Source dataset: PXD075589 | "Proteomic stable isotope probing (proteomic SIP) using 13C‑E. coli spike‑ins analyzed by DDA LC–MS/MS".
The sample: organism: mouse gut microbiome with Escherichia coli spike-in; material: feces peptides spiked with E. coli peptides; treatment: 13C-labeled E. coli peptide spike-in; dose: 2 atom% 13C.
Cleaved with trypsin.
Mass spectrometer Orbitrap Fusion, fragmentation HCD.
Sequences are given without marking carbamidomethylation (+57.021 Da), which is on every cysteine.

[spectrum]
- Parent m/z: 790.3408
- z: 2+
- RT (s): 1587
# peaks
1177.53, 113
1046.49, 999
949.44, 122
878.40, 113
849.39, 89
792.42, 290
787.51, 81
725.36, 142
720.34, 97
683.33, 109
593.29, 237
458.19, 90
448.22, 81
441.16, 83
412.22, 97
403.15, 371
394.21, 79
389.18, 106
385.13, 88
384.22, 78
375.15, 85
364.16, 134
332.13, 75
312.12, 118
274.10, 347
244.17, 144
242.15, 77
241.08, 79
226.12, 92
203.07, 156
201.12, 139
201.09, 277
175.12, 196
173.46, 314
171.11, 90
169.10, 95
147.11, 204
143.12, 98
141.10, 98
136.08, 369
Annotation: 147.11 -> y1 +K, 364.16 -> y3 +GC, 720.34 -> y6 +LQD, 878.40 -> y8 +SA, 949.44 -> y9 +A, 1046.49 -> y10 +P, 1177.53 -> y11 +M, 203.07 -> b2 +SD, 274.10 -> b3 +A, 403.15 -> b4 +E, 385.13 -> b4-H2O, 375.15 -> a4, 141.10 -> int(PA-CO), 169.10 -> int(PA), 201.09 -> int(AE), 242.15 -> int(LQ), 332.13 -> int(AEM)
Match: SDAEMPASALQDGCK - 99%
Modified residues: only the fixed ones | Chemical formula: C62H102N18O26S2 | Calculated monoisotopic mass: 1578.6654 Da | Mass error: +1.0 ppm | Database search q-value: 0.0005 | Observed mass: 1578.667 Da | Peptide ends: one end was not made by the enzyme | Residues the ladder does not order: S1-D2, S8-A9, L10-D12, G13-C14